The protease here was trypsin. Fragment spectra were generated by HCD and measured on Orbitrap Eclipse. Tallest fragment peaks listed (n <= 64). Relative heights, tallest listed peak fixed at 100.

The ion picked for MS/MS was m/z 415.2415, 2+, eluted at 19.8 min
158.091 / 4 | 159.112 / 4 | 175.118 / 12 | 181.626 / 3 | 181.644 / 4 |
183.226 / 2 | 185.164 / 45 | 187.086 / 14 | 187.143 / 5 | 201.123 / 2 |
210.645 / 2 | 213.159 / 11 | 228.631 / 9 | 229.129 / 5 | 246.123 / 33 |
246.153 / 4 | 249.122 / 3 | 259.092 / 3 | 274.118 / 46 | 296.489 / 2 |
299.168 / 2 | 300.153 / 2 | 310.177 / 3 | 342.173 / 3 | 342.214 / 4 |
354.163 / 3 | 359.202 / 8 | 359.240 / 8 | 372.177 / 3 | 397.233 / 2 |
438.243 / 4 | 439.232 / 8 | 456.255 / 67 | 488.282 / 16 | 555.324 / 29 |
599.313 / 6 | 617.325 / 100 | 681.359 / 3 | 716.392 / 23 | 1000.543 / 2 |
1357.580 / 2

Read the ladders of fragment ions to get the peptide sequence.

Converting the precursor at m/z 415.2415 (2+) to neutral mass gives 828.468 Da.

With water plus a proton (19.018) as the starting point, the y ladder from the C-terminus reads:
y1 175.118: +156.100 = R
y2 246.153: +71.035 = A
y3 359.240: +113.087 = L/I
y4 488.282: +129.042 = E
y5 617.325: +129.043 = E
y6 716.392: +99.067 = V
From the final y ion to the whole peptide (MH+): 113.08 = L/I

The matched peptide reads LVEELAR and has a calculated mass of 828.471 Da. The masses do not tell L from I, so that choice is not read from the ladders.

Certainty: 99%
Assigned peaks: y1 = 175.118 | y2 = 246.153 | y3 = 359.240 | y4 = 488.282 | y5 = 617.325 | y6 = 716.392 | b2 = 213.159 | y1-NH3 = 158.091 | y2-NH3 = 229.129 | y3-NH3 = 342.214 | y5-H2O = 599.313 | a2 = 185.164 | int. EE = 259.092 | int. EEL-H2O = 354.163 | int. EEL = 372.177